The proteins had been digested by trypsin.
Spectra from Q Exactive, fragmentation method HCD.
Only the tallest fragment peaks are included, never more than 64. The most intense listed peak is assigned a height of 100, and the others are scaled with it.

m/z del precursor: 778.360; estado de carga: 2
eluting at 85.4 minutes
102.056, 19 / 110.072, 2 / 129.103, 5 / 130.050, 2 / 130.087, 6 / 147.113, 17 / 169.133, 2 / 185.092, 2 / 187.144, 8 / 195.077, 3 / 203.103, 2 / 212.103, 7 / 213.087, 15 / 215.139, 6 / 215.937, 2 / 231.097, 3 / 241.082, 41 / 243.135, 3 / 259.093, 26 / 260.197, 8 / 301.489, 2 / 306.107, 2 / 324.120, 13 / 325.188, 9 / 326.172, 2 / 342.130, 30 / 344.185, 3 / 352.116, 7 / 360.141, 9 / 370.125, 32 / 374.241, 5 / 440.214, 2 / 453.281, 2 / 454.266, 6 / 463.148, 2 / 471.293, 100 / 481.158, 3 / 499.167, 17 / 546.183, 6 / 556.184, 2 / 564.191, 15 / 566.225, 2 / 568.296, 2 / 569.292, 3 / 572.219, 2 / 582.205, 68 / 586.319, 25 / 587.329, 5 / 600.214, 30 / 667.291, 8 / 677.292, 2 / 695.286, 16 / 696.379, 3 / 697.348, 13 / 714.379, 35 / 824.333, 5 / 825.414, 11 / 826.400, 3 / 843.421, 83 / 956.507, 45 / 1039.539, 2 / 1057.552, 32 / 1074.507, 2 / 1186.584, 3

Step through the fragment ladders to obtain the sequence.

The precursor sits at m/z 778.360 with charge 2+, so the neutral mass is 1554.705 Da.

Series: y; read from: C-terminus; start: water plus a proton (19.018):
y1 147.113: +128.095 = K
y2 260.197: +113.084 = L/I
y3 374.241: +114.044 = N
y4 471.293: +97.052 = P
y5 586.319: +115.026 = D
y6 714.379: +128.060 = Q
y7 843.421: +129.042 = E
y8 956.507: +113.086 = L/I
y9 1057.552: +101.045 = T
y10 1186.584: +129.032 = E
Delta (MH+ - last y): 369.13 = an unread stretch

b ions in order from the N-terminus, measured from a proton (1.007):
b? 241.082: +240.075 = an unread stretch
b? 370.125: +129.043 = E
b? 499.167: +129.042 = E
b? 600.214: +101.047 = T

Putting the steps together: [240.075]EETLEQDPNLK. This is not a full sequence. Read L as L or I.

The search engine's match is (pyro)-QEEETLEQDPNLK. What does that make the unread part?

240.075 = (pyro)-QE (calculated 240.075)
The peptide's calculated mass is 1554.705 Da.

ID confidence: 0.99
Peak annotations: 147.113 [y1+]; 260.197 [y2+]; 374.241 [y3+]; 471.293 [y4+]; 586.319 [y5+]; 714.379 [y6+]; 843.421 [y7+]; 956.507 [y8+]; 1057.552 [y9+]; 1186.584 [y10+]; 241.082 [b2+]; 370.125 [b3+]; 499.167 [b4+]; 600.214 [b5+]; 129.103 [y1-H2O+]; 130.087 [y1-NH3+]; 453.281 [y4-H2O+]; 454.266 [y4-NH3+]; 569.292 [y5-NH3+]; 697.348 [y6-NH3+]; 825.414 [y7-H2O+]; 826.400 [y7-NH3+]; 1039.539 [y9-H2O+]; 352.116 [b3-H2O+]; 481.158 [b4-H2O+]; 582.205 [b5-H2O+]; 695.286 [b6-H2O+]; 824.333 [b7-H2O+]; 213.087 [a2+]; 342.130 [a3+]; 572.219 [a5+]; 187.144 [internal-TL-CO]; 203.103 [internal-ET-CO]; 212.103 [internal-PN]; 215.139 [internal-TL]; 231.097 [internal-ET]; 243.135 [internal-LE]; 259.093 [internal-EE]; 325.188 [internal-PNL]; 326.172 [internal-ETL-H2O]; 344.185 [internal-ETL]; 360.141 [internal-EET]; 440.214 [internal-DPNL]; 102.056 [immonium E]